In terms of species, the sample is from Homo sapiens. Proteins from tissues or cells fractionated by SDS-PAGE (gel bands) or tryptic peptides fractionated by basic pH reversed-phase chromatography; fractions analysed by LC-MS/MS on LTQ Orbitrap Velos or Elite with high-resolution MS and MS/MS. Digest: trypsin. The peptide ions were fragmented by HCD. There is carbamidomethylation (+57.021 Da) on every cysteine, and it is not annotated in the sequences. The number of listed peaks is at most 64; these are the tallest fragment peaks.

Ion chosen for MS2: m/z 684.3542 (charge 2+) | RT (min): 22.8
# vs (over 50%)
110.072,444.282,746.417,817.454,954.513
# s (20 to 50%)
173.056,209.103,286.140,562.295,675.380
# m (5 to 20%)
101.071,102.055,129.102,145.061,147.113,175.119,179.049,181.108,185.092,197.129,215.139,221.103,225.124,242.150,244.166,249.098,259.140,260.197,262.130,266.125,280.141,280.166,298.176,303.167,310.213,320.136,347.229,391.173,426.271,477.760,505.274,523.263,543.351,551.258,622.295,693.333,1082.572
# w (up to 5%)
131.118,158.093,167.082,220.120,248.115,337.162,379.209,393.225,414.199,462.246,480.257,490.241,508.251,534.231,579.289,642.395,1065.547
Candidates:
1. [Carbamyl]-ELQHAALGGTATR: 99%
Error: -1.1 ppm
Share of listed intensity explained: 68%
Backbone bonds with an ion: 9 of 12
Protein match: Secretory carrier-associated membrane protein 3 (SCAMP3, O14828)
Location: 119-131
Species: Homo sapiens
Identified fragments:
| m/z | ion |
|---|---|
| 101.071 | Imm-Q |
| 102.055 | Imm-E |
| 110.072 | Imm-H |
| 145.061 | a1 |
| 158.093 | y1-NH3 |
| 173.056 | b1 |
| 175.119 | y1 |
| 181.108 | int(HA-CO) |
| 209.103 | int(HA) |
| 242.150 | int(LQ) |
| 259.140 | y2-NH3 |
| 266.125 | int(QH) |
| 280.141 | int(HAA) |
| 286.140 | b2 |
| 337.162 | int(QHA) |
| 379.209 | int(LQH) |
| 393.225 | int(HAAL) |
| 414.199 | b3 |
| 477.760 | y10^2 |
| 505.274 | y5 |
| 523.263 | a4 |
| 534.231 | b4-NH3 |
| 551.258 | b4 |
| 562.295 | y6 |
| 622.295 | b5 |
| 675.380 | y7 |
| 693.333 | b6 |
| 746.417 | y8 |
| 817.454 | y9 |
| 954.513 | y10 |
| 1065.547 | y11-NH3 |
| 1082.572 | y11 |